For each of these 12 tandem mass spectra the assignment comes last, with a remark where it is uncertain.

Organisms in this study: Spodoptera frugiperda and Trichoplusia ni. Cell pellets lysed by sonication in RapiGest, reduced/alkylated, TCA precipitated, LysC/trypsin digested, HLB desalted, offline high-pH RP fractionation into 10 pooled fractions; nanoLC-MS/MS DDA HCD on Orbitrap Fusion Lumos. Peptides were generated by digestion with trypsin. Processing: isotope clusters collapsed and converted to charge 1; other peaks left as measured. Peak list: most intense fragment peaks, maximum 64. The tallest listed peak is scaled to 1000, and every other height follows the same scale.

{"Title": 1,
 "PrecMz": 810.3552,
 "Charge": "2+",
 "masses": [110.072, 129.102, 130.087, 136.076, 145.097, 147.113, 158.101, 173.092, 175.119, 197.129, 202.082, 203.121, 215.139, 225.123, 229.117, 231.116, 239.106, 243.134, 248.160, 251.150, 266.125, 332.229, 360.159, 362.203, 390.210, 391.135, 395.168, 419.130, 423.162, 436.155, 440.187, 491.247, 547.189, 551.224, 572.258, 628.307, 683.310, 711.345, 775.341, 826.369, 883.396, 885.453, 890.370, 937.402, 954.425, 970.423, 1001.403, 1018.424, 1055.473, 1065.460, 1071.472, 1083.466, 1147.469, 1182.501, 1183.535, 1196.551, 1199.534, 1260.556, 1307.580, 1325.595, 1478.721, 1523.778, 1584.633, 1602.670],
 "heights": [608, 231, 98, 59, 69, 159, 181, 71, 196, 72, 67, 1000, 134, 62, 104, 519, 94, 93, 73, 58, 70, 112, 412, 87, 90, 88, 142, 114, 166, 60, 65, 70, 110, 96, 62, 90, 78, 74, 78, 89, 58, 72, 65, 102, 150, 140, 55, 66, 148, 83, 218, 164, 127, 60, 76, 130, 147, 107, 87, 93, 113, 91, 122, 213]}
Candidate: MVELEQDM[+15.9949]HENTK [very high, 99%]
Modifications: oxidation on M8
Mass error: -0.5 ppm
Matched intensity: 56%
Specificity: one end was not made by the enzyme
Peak assignments:
| m/z | ion |
|---|---|
| 203.121 | a2 |
| 110.072 | immonium H |
| 231.116 | b2 |
| 360.159 | b3 |
| 129.102 | y1-H2O |
| 1083.466 | y9-CH4SO |
| 147.113 | y1 |
| 954.425 | y8-CH4SO |
| 215.139 | int(EL-CO) |
| 1196.551 | y10-CH4SO |
| 1147.469 | y9 |
| 1260.556 | y10 |
| 229.117 | int(VE) |
| 130.087 | y1-NH3 |
| 243.134 | int(EL) |
| 1325.595 | y11-CH4SO |
| 628.307 | y5 |
| 826.369 | y7-CH4SO |
| 362.203 | y3 |
| 775.341 | y6 |
| 711.345 | y6-CH4SO |
| 248.160 | y2 |
| 491.247 | y4 |
| 1018.424 | y8 |
| 890.370 | y7 |
| 225.123 | int(EL-H2O) |
| 1001.403 | y8-NH3 |

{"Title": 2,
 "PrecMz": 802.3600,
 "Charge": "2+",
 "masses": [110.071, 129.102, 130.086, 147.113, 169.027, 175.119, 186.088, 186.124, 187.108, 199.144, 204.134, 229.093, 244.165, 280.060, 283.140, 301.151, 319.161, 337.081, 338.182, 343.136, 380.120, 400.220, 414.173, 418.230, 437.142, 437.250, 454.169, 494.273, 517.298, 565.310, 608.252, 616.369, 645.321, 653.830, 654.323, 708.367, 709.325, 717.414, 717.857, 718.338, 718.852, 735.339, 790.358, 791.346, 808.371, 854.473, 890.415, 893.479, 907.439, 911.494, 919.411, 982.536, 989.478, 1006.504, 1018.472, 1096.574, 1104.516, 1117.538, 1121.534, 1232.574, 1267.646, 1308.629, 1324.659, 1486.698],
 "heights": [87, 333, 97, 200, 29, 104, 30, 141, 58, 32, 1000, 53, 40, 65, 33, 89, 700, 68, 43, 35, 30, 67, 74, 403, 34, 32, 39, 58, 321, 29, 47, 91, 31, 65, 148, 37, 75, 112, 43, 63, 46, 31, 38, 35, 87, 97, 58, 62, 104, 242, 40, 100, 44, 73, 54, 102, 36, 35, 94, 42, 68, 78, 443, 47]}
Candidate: C[+47.9847]QGGNNAGHTVVVDGK [high, 85%]
Modifications: trioxidation on C1
Mass error: -0.1 ppm
Matched intensity: 77%
Peak assignments:
| m/z | ion |
|---|---|
| 204.134 | y2 |
| 319.161 | y3 |
| 1324.659 | y14 |
| 418.230 | y4 |
| 129.102 | y1-H2O |
| 517.298 | y5 |
| 911.494 | y9 |
| 147.113 | y1 |
| 654.323 | y14-NH3^2 |
| 186.124 | y2-H2O |
| 717.414 | y7 |
| 1096.574 | y11 |
| 982.536 | y10 |
| 130.086 | y1-NH3 |
| 854.473 | y8 |
| 616.369 | y6 |
| 301.151 | y3-H2O |
| 110.071 | immonium H |
| 337.081 | b3 |
| 1267.646 | y13 |
| 400.220 | y4-H2O |
| 653.830 | y14-H2O^2 |
| 280.060 | b2 |
| 893.479 | y9-H2O |
| 187.108 | y2-NH3 |
| 229.093 | int(NN) |
| 717.857 | y15-H2O^2 |
| 338.182 | int(HTV) |
| 343.136 | int(GGNN) |
| 437.250 | int(HTVV) |
| 199.144 | int(VV) |
| 186.088 | int(QG) |

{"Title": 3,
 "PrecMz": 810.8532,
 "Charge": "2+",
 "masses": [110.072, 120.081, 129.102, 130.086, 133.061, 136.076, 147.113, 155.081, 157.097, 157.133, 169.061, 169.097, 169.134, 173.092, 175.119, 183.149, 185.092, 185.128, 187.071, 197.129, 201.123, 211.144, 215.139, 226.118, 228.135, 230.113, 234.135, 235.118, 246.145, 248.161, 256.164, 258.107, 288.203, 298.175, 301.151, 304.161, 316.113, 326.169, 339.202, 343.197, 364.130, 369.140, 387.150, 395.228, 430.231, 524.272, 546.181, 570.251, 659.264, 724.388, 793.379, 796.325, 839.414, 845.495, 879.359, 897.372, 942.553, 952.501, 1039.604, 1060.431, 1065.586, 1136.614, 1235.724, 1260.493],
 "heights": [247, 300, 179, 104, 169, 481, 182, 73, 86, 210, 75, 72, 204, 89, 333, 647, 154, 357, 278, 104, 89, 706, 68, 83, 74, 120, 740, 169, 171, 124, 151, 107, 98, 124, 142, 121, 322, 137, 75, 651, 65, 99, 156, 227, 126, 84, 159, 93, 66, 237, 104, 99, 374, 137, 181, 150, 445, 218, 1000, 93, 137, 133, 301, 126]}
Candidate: HPW[+31.9898]DDITYMSPLN [high, 85%]
Modifications: dioxidation on W3
Mass error: -0.5 ppm
Matched intensity: 24%
Peak assignments:
| m/z | ion |
|---|---|
| 343.197 | y3 |
| 136.076 | immonium Y |
| 110.072 | immonium H |
| 879.359 | b7-H2O |
| 246.145 | y2 |
| 133.061 | y1 |
| 235.118 | b2 |
| 546.181 | int(PW[+31.9898]DD) |
| 897.372 | b7 |
| 326.169 | y3-NH3 |
| 1260.493 | b10-H2O |
| 430.231 | y4 |
| 298.175 | int(SPL) |
| 796.325 | b6 |
| 1060.431 | b8 |
| 228.135 | y2-H2O |
| 659.264 | int(PW[+31.9898]DDI) |

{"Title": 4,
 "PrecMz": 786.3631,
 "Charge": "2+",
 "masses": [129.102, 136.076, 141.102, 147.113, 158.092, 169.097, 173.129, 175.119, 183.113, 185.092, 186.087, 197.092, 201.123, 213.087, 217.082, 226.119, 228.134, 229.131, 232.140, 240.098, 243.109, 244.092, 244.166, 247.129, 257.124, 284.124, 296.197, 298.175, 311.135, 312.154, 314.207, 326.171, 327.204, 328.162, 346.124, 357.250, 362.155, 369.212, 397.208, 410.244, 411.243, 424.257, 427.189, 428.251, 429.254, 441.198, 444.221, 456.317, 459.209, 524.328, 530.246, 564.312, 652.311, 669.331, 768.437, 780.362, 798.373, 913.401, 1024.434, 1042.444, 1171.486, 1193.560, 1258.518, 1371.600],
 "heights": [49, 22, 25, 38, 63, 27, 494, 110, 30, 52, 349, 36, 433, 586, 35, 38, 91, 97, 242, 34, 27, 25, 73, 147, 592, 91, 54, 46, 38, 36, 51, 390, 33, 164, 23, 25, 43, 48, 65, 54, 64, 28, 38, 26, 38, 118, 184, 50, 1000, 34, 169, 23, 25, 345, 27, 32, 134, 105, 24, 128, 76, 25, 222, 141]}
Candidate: TVLSEEDEPQPN[+0.9840]GR [very high, 98%]
Modifications: deamidation on N12
Mass error: +0.4 ppm
Matched intensity: 50%
Peak assignments:
| m/z | ion |
|---|---|
| 459.209 | int(LSEE) |
| 173.129 | a2 |
| 201.123 | b2 |
| 669.331 | y6 |
| 232.140 | y2 |
| 1258.518 | y11 |
| 444.221 | y4 |
| 1371.600 | y12 |
| 798.373 | y7 |
| 1042.444 | y9 |
| 175.119 | y1 |
| 913.401 | y8 |
| 1171.486 | y10 |
| 158.092 | y1-NH3 |
| 296.197 | b3-H2O |
| 314.207 | b3 |
| 427.189 | y4-NH3 |
| 780.362 | y7-H2O |
| 183.113 | b2-H2O |
| 652.311 | y6-NH3 |
| 1024.434 | y9-H2O |
| 346.124 | int(SEE) |

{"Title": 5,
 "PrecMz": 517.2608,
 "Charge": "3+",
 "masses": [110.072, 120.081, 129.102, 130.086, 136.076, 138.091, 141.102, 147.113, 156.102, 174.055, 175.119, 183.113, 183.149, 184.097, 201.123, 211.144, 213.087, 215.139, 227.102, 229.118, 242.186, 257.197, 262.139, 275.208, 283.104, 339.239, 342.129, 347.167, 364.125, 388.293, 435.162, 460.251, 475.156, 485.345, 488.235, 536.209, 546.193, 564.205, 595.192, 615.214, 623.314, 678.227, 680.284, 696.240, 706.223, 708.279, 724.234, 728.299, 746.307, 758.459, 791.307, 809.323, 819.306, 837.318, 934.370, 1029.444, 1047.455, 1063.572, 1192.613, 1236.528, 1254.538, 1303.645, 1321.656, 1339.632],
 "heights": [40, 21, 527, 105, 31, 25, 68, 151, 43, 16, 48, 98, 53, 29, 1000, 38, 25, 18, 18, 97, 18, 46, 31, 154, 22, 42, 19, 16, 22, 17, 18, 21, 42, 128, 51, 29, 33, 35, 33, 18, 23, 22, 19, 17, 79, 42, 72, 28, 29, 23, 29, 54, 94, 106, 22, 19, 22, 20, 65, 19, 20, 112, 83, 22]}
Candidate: DLEED[-18.0106]HAC[+57.0215]IPIKK [moderate, 75%]; alternatively DLEE[-18.0106]DHAC[+57.0215]IPIKK [very low, 5%]
The doubt is over which residue is modified.
Peak assignments (top candidate):
| m/z | ion |
|---|---|
| 201.123 | a2 |
| 129.102 | y1-H2O |
| 275.208 | y2 |
| 147.113 | y1 |
| 485.345 | y4 |
| 1303.645 | y11-H2O |
| 130.086 | y1-NH3 |
| 229.118 | b2 |
| 1321.656 | y11 |
| 1192.613 | y10 |
| 183.149 | int(IP-CO) |
| 257.197 | y2-H2O |
| 339.239 | int(PIK) |
| 110.072 | immonium H |
| 211.144 | int(IP) |
| 758.459 | y6 |
| 364.125 | int(ED[-18.0106]H) |
| 1063.572 | y9 |
| 435.162 | int(ED[-18.0106]HA) |
| 242.186 | int(IK) |
| 388.293 | y3 |

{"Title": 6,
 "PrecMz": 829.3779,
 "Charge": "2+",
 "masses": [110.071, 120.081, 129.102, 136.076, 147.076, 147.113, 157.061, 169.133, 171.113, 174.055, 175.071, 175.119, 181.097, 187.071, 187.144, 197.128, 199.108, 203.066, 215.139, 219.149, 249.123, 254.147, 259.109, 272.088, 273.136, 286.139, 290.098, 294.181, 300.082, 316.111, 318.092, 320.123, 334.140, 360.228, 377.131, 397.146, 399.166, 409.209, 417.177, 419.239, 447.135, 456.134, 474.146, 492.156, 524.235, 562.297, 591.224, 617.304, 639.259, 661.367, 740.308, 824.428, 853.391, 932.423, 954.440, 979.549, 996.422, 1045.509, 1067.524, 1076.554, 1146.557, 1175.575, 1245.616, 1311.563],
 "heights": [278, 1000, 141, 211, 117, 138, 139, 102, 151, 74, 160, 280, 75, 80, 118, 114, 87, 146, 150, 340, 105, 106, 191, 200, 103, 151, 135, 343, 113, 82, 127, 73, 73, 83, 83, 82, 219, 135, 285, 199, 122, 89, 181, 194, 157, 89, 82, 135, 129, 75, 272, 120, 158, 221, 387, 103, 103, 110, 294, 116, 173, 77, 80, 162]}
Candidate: SSDSDVITLTDDN[+0.9840]FK [very high, 99%]
Modifications: deamidation on N13
Mass error: +2.8 ppm
Matched intensity: 51%
Peak assignments:
| m/z | ion |
|---|---|
| 120.081 | immonium F |
| 954.440 | y8 |
| 294.181 | y2 |
| 1067.524 | y9 |
| 740.308 | y6 |
| 272.088 | b3-H2O |
| 492.156 | b5 |
| 474.146 | b5-H2O |
| 175.071 | b2 |
| 853.391 | y7 |
| 524.235 | y4 |
| 215.139 | int(IT) |
| 203.066 | int(SD) |
| 129.102 | y1-H2O |
| 157.061 | b2-H2O |
| 147.113 | y1 |
| 290.098 | b3 |
| 409.209 | y3 |
| 639.259 | y5 |
| 318.092 | int(DSD) |
| 447.135 | int(TDDN[+0.9840]) |
| 187.144 | int(IT-CO) |
| 147.076 | a2 |
| 197.128 | int(IT-H2O) |
| 300.082 | int(DSD-H2O) |
| 377.131 | b4 |
| 591.224 | b6 |

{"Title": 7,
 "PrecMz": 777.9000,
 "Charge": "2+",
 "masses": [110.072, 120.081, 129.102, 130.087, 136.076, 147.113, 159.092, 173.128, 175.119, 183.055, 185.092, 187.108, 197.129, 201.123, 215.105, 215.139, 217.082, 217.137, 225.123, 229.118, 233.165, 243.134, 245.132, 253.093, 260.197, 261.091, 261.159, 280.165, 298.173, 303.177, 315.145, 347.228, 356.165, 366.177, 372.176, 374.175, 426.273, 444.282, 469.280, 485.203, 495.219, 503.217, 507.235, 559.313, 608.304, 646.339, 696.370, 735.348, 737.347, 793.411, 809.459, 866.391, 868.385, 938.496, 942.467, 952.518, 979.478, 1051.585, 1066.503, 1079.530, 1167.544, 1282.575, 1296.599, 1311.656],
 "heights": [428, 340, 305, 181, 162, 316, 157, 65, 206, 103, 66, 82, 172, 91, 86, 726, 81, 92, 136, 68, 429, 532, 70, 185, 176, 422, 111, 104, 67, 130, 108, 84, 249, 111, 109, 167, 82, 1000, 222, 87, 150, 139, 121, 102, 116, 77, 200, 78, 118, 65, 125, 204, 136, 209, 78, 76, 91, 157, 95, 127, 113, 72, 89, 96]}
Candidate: ELMEIELHDPSLK with an M+1 precursor [very high, 99%]
Modifications: none
Matched intensity: 62%
Peak assignments:
| m/z | ion |
|---|---|
| 444.282 | y4 |
| 215.139 | a2 |
| 243.134 | b2 |
| 110.072 | immonium H |
| 261.091 | int(ME) |
| 147.113 | y1 |
| 129.102 | y1-H2O |
| 356.165 | b3-H2O |
| 938.496 | y8 |
| 696.370 | y6 |
| 253.093 | int(HD) |
| 130.087 | y1-NH3 |
| 260.197 | y2 |
| 374.175 | b3 |
| 1051.585 | y9 |
| 495.219 | int(ELHD) |
| 503.217 | b4 |
| 225.123 | b2-H2O |
| 809.459 | y7 |
| 366.177 | int(LHD) |
| 372.176 | int(EIE) |
| 559.313 | y5 |
| 1311.656 | y11 |
| 217.137 | int(LM-CO) |
| 201.123 | int(SL) |
| 485.203 | b4-H2O |
| 347.228 | y3 |
| 426.273 | y4-H2O |
| 245.132 | int(LM) |
| 185.092 | int(PS) |
| 173.128 | int(SL-CO) |

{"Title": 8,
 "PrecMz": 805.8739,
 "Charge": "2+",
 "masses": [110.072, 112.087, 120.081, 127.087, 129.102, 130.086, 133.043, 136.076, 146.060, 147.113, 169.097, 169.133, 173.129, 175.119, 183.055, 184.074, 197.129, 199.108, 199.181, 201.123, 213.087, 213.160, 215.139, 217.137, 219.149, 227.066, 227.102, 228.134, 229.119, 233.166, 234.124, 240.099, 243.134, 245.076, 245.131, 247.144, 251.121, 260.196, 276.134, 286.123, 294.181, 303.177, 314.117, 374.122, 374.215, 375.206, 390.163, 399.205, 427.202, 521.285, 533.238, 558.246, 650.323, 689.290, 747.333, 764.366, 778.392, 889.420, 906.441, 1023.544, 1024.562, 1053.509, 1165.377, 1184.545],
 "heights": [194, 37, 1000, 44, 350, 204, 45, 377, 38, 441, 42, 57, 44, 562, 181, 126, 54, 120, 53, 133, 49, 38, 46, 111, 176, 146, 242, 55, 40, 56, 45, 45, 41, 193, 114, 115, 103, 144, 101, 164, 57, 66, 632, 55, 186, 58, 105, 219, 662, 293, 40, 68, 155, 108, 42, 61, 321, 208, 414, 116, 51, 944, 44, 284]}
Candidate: C[+39.9949]AVLMFQQEFAQR [moderate, 70%]
Peak assignments:
| m/z | ion |
|---|---|
| 120.081 | immonium F |
| 1053.509 | y8 |
| 427.202 | b4 |
| 314.117 | b3 |
| 175.119 | y1 |
| 906.441 | y7 |
| 778.392 | y6 |
| 521.285 | y4 |
| 1184.545 | y9 |
| 399.205 | a4 |
| 889.420 | y7-NH3 |
| 374.215 | y3 |
| 286.123 | a3 |
| 650.323 | y5 |
| 245.131 | int(LM) |
| 217.137 | int(LM-CO) |
| 276.134 | int(FQ) |
| 558.246 | b5 |
| 303.177 | y2 |
| 533.238 | int(FQQE) |
| 213.160 | int(VL) |
| 112.087 | immonium R-NH3 |

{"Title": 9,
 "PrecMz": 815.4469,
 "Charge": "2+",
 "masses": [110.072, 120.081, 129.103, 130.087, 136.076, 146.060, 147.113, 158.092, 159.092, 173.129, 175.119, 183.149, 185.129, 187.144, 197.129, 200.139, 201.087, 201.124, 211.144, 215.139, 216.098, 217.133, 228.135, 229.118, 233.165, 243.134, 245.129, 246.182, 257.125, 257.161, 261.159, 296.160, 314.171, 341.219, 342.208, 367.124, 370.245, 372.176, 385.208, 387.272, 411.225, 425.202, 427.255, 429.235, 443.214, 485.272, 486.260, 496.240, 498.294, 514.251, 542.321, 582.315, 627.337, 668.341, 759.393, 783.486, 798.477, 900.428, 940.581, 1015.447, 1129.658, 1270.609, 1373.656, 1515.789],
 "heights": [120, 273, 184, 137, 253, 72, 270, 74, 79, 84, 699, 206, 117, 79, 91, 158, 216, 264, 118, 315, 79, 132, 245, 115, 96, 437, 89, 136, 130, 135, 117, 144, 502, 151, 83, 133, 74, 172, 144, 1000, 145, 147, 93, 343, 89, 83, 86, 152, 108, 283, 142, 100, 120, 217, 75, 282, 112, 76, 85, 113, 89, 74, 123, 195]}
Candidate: IPPYLSNSPLWDVK with an M+1 precursor [very low, 35%]
Peak assignments:
| m/z | ion |
|---|---|
| 147.113 | y1 |
| 136.076 | immonium Y |
| 183.149 | a2 |
| 1515.789 | y13 |
| 129.103 | y1-H2O |
| 130.087 | y1-NH3 |
| 246.182 | y2 |
| 211.144 | b2 |
| 159.092 | immonium W |

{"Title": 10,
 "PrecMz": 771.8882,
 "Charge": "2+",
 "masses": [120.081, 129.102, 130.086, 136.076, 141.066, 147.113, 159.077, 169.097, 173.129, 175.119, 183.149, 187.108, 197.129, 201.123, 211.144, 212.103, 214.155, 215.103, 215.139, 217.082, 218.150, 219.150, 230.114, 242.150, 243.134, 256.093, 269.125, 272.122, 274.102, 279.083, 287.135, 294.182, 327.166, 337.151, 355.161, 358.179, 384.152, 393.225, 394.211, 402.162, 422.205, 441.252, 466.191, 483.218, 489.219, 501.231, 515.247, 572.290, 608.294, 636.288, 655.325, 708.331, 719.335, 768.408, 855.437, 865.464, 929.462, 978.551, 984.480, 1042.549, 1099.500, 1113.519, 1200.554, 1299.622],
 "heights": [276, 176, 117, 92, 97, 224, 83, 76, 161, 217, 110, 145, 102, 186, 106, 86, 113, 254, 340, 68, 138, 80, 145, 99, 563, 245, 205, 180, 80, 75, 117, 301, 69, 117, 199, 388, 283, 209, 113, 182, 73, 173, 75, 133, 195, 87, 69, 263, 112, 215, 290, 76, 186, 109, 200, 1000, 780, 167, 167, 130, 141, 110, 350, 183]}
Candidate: VDGTQIPIM[+15.9949]MFFK [high, 95%]
Modifications: oxidation on M9
Mass error: -0.2 ppm
Matched intensity: 56%
Specificity: one end was not made by the enzyme
Peak assignments:
| m/z | ion |
|---|---|
| 865.464 | y7-CH4SO |
| 929.462 | y7 |
| 358.179 | int(PIM[+15.9949]) |
| 294.182 | y2 |
| 655.325 | y5-CH4SO |
| 120.081 | immonium F |
| 572.290 | y4 |
| 215.103 | b2 |
| 256.093 | int(DGT-H2O) |
| 147.113 | y1 |
| 636.288 | int(PIM[+15.9949]MF) |
| 269.125 | int(GTQ-H2O) |
| 355.161 | b4-H2O |
| 489.219 | int(PIM[+15.9949]M) |
| 719.335 | y5 |
| 402.162 | int(DGTQ) |
| 272.122 | b3 |
| 129.102 | y1-H2O |
| 441.252 | y3 |
| 978.551 | y8-CH4SO |
| 187.108 | a2 |
| 483.218 | b5-H2O |
| 1042.549 | y8 |
| 130.086 | y1-NH3 |
| 287.135 | int(GTQ) |
| 768.408 | y6-CH4SO |
| 501.231 | b5 |
| 274.102 | int(DGT) |

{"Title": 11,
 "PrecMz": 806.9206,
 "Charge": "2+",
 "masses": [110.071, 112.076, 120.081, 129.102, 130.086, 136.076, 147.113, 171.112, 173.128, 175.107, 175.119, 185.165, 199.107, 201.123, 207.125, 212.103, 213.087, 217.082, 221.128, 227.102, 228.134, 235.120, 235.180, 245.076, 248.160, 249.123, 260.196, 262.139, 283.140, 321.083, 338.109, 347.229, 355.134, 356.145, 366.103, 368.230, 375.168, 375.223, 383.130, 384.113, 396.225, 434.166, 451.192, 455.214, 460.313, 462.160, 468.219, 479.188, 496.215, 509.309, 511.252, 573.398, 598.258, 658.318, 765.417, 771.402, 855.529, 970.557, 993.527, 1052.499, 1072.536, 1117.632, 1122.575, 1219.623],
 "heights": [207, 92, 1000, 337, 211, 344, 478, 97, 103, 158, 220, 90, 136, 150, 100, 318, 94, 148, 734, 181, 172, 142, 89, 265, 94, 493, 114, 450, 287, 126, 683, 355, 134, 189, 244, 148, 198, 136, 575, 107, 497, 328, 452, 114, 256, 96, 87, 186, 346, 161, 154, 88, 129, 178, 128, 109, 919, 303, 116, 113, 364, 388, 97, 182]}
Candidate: ND[-18.0106]GNIFDPANLISLK [high, 85%]
Modifications: dehydration on D2
Mass error: +0.6 ppm
Matched intensity: 44%
Peak assignments:
| m/z | ion |
|---|---|
| 120.081 | immonium F |
| 855.529 | y8 |
| 383.130 | b4 |
| 396.225 | int(PANL) |
| 147.113 | y1 |
| 1117.632 | y10 |
| 347.229 | y3 |
| 496.215 | b5 |
| 129.102 | y1-H2O |
| 970.557 | y9 |
| 283.140 | int(PAN) |
| 460.313 | y4 |
| 366.103 | b4-NH3 |
| 130.086 | y1-NH3 |
| 479.188 | b5-NH3 |
| 509.309 | int(PANLI) |
| 355.134 | a4 |
| 260.196 | y2 |
| 573.398 | y5 |
| 468.219 | a5 |

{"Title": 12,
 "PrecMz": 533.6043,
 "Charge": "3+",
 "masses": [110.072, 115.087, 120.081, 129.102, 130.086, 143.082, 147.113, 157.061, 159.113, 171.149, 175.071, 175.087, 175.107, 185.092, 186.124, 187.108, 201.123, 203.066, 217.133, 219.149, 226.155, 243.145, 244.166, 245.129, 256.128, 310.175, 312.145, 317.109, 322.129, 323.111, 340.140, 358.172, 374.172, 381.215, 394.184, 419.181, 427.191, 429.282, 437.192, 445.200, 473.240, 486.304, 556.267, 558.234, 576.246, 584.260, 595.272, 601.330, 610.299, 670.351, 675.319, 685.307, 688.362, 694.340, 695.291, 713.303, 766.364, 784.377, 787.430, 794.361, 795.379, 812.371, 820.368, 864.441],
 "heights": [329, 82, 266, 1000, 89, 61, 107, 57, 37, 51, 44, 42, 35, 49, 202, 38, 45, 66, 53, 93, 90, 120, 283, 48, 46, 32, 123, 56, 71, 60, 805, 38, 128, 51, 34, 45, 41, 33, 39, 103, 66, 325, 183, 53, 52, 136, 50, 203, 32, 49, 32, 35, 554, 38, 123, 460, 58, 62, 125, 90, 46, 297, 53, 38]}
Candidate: HW[+15.9949]PFEVVSDGGKPK [moderate, 70%]
Peak assignments:
| m/z | ion |
|---|---|
| 129.102 | y1-H2O |
| 340.140 | b2 |
| 688.362 | y7 |
| 713.303 | b5 |
| 110.072 | immonium H |
| 486.304 | y5 |
| 812.371 | b6 |
| 244.166 | y2 |
| 120.081 | immonium F |
| 601.330 | y6 |
| 186.124 | int(GK) |
| 556.267 | a4 |
| 584.260 | b4 |
| 374.172 | int(PFE) |
| 787.430 | y8 |
| 695.291 | b5-H2O |
| 312.145 | a2 |
| 243.145 | int(GGK) |
| 147.113 | y1 |
| 794.361 | b6-H2O |
| 226.155 | y2-H2O |
| 130.086 | y1-NH3 |
| 322.129 | b2-H2O |
| 203.066 | int(SD) |
| 473.240 | int(PFEV) |
| 784.377 | a6 |
| 317.109 | int(SDGG) |
| 217.133 | int(PF-CO) |
| 576.246 | int(W[+15.9949]PFE) |
| 670.351 | y7-H2O |
| 245.129 | int(PF) |
| 419.181 | b3-H2O |
| 175.071 | int(SD-CO) |
| 437.192 | b3 |
| 187.108 | int(VS) |
| 358.172 | int(DGGK) |
| 159.113 | int(VS-CO) |
| 685.307 | a5 |
| 429.282 | y4 |